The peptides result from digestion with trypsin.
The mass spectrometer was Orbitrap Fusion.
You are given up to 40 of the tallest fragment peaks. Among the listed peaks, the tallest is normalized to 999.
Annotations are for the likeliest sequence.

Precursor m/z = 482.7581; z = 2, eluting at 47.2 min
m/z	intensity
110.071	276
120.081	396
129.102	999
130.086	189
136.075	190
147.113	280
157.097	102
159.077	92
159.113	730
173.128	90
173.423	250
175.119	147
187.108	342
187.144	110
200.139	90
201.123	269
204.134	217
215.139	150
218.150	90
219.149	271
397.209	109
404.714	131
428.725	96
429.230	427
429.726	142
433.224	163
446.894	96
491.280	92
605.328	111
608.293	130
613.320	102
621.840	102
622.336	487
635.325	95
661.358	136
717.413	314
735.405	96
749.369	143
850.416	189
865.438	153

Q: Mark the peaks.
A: 147.113 -> y1, 204.134 -> y2, 661.358 -> y6, 404.714 -> y7 2+, 865.438 -> y8, 433.224 -> y8 2+, 157.097 -> b2, 130.086 -> y1-NH3, 187.108 -> y2-NH3, 129.102 -> a2, 120.081 -> Imm-F

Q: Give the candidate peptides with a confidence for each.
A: VGFDVKDGK (99%)

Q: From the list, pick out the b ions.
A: b2.

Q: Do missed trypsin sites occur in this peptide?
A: Count: 1. Location: after K6.

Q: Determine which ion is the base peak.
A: m/z 129.102 is a2: the first 2 residues (VG), charge 1+, minus CO.